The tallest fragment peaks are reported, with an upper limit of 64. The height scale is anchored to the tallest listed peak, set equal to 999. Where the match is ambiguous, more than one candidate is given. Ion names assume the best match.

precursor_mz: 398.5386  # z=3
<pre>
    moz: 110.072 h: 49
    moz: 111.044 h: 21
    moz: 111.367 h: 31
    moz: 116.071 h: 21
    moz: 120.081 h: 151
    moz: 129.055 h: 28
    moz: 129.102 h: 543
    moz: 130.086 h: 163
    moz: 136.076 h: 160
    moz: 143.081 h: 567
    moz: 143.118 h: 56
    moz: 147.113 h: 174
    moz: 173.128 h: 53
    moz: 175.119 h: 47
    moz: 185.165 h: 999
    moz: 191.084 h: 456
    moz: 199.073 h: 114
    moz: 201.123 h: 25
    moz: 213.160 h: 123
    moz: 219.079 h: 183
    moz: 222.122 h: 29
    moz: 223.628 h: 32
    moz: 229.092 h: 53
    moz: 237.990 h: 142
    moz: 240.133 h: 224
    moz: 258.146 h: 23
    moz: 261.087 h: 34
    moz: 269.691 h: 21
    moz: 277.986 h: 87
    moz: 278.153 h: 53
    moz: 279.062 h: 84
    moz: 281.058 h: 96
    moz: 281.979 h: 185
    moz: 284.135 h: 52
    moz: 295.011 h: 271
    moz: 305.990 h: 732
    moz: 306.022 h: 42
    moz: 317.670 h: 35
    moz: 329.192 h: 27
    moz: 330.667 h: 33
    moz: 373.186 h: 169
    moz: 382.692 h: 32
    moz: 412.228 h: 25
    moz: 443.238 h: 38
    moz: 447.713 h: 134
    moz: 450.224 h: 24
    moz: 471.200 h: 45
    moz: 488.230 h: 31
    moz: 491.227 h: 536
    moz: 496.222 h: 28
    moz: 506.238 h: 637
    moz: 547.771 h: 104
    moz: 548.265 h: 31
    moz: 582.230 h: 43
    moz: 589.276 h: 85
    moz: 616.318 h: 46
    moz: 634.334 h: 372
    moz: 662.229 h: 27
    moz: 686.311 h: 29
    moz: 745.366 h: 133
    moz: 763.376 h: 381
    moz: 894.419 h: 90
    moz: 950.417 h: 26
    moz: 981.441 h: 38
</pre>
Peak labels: [(185.17, "a2"), (506.24, "y5"), (129.10, "y1-H2O"), (491.23, "y9(2+)"), (191.08, "internal-SM-CO"), (763.38, "y7"), (634.33, "y6"), (240.13, "internal-EK-H2O"), (219.08, "internal-SM"), (147.11, "y1"), (373.19, "y7-H2O(2+)"), (130.09, "y1-NH3"), (447.71, "y8(2+)"), (745.37, "y7-H2O"), (213.16, "b2"), (547.77, "y10(2+)"), (894.42, "y8"), (278.15, "y2"), (173.13, "internal-IS-CO"), (229.09, "internal-GGN"), (981.44, "y9"), (317.67, "y6(2+)"), (201.12, "internal-IS"), (258.15, "internal-EK")]
Top candidate: VISMEKGGNMK [70%] or VISMQ[Deamidated]KGGNMK [20%]
More than one sequence is compatible with the scan.

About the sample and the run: Sample organism: Homo sapiens. The digest was prepared with trypsin. The fragmentation method was HCD.